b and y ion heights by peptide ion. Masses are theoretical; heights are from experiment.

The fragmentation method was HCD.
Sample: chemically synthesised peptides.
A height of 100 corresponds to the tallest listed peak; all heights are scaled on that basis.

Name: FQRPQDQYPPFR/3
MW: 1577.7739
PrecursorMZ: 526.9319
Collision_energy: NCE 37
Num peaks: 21
175.1190 18 y1
210.1237 2 y3++
258.6501 17 y4++
276.1343 6 b2
322.1874 3 y2
329.1770 1 b5++
386.6905 7 b6++
419.2401 36 y3
432.2354 10 b3
450.7198 5 b7++
516.2929 100 y4
652.3307 11 y10++
657.3467 6 b5
679.3562 15 y5
716.3600 7 y11++
772.3737 36 b6
807.4148 5 y6
900.4323 21 b7
922.4418 2 y7
1063.4956 3 b8
1147.5531 2 y9

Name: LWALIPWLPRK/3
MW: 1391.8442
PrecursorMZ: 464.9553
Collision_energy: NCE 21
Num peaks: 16
300.1707 30 b2
371.2078 9 b3
398.7451 43 y6++
400.2667 8 y3
455.2871 9 y7++
484.2918 5 b4
511.8291 8 y8++
513.3508 4 y4
547.3477 100 y9++
597.3759 2 b5
640.3873 30 y10++
694.4286 1 b6
699.4301 3 y5
796.4828 32 y6
880.5080 1 b7
909.5669 1 y7

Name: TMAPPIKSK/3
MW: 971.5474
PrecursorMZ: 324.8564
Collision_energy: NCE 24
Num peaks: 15
147.1128 3 y1
233.0954 9 b2
234.1448 4 y2
286.6920 7 y5++
304.1326 2 b3
335.2183 100 y6++
362.2398 9 y3
370.7369 23 y7++
401.1853 3 b4
436.2571 3 y8++
475.3239 4 y4
498.2381 2 b5
572.3766 80 y5
669.4294 23 y6
740.4665 3 y7

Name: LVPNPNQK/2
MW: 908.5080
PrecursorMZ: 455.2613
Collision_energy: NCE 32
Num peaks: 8
147.1128 2 y1
213.1598 15 b2
275.1714 5 y2
349.1850 62 y6++
389.2143 5 y3
486.2671 100 y4
600.3100 22 y5
697.3628 57 y6

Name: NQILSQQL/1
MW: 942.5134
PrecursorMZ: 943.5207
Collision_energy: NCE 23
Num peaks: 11
243.1088 41 b2
260.1605 17 y2
356.1928 100 b3
388.2191 18 y3
469.2769 98 b4
475.2511 30 y4
556.3090 32 b5
588.3351 56 y5
684.3675 49 b6
701.4192 40 y6
812.4261 75 b7

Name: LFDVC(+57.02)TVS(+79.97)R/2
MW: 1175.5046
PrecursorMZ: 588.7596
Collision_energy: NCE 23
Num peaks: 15
175.1190 6 y1
261.1598 61 b2
342.1173 6 y2
376.1867 56 b3
441.1857 4 y3
458.6833 3 y7++
475.2551 27 b4
532.2175 8 y8++
542.2334 14 y4
635.2858 6 b5
702.2640 35 y5
736.3334 3 b6
801.3325 26 y6
916.3594 100 y7
1063.4279 15 y8

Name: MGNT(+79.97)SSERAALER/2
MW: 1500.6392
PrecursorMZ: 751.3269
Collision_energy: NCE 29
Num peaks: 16
175.1190 40 y1
303.1122 6 b3
304.1616 3 y2
358.2141 7 y6++
417.2456 5 y3
422.7354 4 y7++
466.2514 16 y8++
488.2827 4 y4
509.7674 100 y9++
559.3198 11 y5
657.2959 5 y11++
685.8066 9 y12++
715.4210 9 y6
1018.5276 4 y9
1198.4922 4 b11
1327.5348 8 b12

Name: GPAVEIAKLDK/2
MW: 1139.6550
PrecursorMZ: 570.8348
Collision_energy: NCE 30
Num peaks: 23
147.1128 18 y1
155.0815 46 b2
226.1186 77 b3
262.1397 14 y2
325.1870 23 b4
375.2238 14 y3
408.7449 1 y7++
454.2296 9 b5
458.2791 9 y8++
493.7977 5 y9++
497.7820 1 b10++
503.3188 16 y4
542.3240 22 y10++
567.3137 6 b6
574.3559 28 y5
638.3508 3 b7
687.4399 36 y6
766.4457 1 b8
816.4825 100 y7
879.5298 6 b9
915.5510 41 y8
986.5881 35 y9
994.5568 7 b10

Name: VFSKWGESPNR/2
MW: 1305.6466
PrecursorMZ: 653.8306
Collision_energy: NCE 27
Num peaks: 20
175.1190 3 y1
247.1441 18 b2
334.1761 10 b3
386.2146 8 y3
462.2711 11 b4
473.2467 24 y4
487.2462 25 y8++
530.7621 64 y9++
602.2892 7 y5
604.2964 31 y10++
648.3504 23 b5
659.3107 79 y6
705.3719 3 b6
834.4145 8 b7
845.3900 100 y7
921.4465 3 b8
973.4850 8 y8
1060.5171 31 y9
1132.5422 1 b10
1207.5854 1 y10

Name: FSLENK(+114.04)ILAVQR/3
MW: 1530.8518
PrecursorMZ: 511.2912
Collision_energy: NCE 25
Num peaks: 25
175.1190 4 y1
201.6266 1 y3++
235.1077 14 b2
237.1452 2 y4++
293.6872 11 y5++
303.1775 11 y2
348.1918 2 b3
350.2292 2 y6++
402.2459 31 y3
417.2112 10 b6++
471.2982 4 y7++
473.2831 95 y4
473.7533 10 b7++
477.2344 6 b4
528.3196 7 y8++
530.2953 5 b8++
565.8138 2 b9++
586.3671 100 y5
591.2773 5 b5
592.8409 6 y9++
649.3830 19 y10++
692.8990 14 y11++
699.4512 12 y6
833.4152 15 b6
946.4993 13 b7

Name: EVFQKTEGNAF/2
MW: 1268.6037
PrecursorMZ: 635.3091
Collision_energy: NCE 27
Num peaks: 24
166.0863 100 y1
229.1183 69 b2
237.1234 54 y2
351.1663 3 y3
376.1867 9 b3
408.1878 5 y4
447.7194 2 y8++
460.2296 1 b8++
504.2453 14 b4
517.2511 9 b9++
521.2536 27 y9++
537.2303 3 y5
552.7697 19 b10++
632.3402 4 b5
638.2780 8 y6
733.3879 7 b6
766.3730 53 y7
862.4305 9 b7
894.4316 28 y8
919.4520 8 b8
1033.4949 18 b9
1041.5000 77 y9
1104.5320 12 b10
1140.5684 1 y10

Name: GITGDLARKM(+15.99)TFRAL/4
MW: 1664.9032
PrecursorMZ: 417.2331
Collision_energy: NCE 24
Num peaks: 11
171.1128 7 b2
408.2411 5 y10+++
446.5835 3 y11+++
465.5906 12 y12+++
499.2732 100 y13+++
519.7975 2 y8++
555.3160 12 y9++
607.3562 2 y5
611.8581 10 y10++
669.3715 18 y11++
697.8823 15 y12++